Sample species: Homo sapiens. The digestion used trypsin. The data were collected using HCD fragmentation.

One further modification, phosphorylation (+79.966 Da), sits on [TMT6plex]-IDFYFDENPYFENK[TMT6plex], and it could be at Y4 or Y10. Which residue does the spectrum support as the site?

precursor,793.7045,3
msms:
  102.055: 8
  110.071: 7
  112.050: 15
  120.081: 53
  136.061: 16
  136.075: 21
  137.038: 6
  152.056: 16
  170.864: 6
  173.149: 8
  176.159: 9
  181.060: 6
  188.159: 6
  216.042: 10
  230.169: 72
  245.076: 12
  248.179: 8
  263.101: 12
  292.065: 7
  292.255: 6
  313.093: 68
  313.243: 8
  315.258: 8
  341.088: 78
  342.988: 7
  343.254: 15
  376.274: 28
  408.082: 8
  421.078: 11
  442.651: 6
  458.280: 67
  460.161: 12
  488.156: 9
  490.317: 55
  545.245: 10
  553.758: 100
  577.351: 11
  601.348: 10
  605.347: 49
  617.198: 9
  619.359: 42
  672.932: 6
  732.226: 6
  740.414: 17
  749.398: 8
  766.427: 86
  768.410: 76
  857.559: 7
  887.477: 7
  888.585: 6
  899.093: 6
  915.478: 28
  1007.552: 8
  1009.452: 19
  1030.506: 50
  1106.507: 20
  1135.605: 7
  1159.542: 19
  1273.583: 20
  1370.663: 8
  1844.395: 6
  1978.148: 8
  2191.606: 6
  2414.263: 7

Y10 is the modified position, so the peptide reads [TMT6plex]-IDFYFDENPY[Phospho]FENK[TMT6plex]. Ion(s) y6++ at 553.758, b4 at 768.410 and b6 at 1030.506: match for Y10, no match for Y4.

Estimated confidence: near certain
Assigned peaks:
- 102.055: imm E
- 120.081: imm F
- 136.075: imm Y
- 216.042: imm Y(ph)
- 230.169: cleaved tag
- 245.076: internal DE
- 263.101: internal DF
- 313.093: internal PY[Phospho]-CO
- 315.258: a1
- 341.088: internal PY[Phospho]
- 343.254: b1
- 376.274: y1
- 458.280: b2
- 488.156: internal PY[Phospho]F
- 490.317: y2
- 545.245: y6-NH3++
- 553.758: y6++
- 577.351: a3
- 601.348: y3-H2O
- 605.347: b3
- 617.198: internal PY[Phospho]FE
- 619.359: y3
- 740.414: a4
- 749.398: y4-NH3
- 766.427: y4
- 768.410: b4
- 887.477: a5
- 915.478: b5
- 1009.452: y5
- 1030.506: b6
- 1106.507: y6
- 1159.542: b7
- 1273.583: b8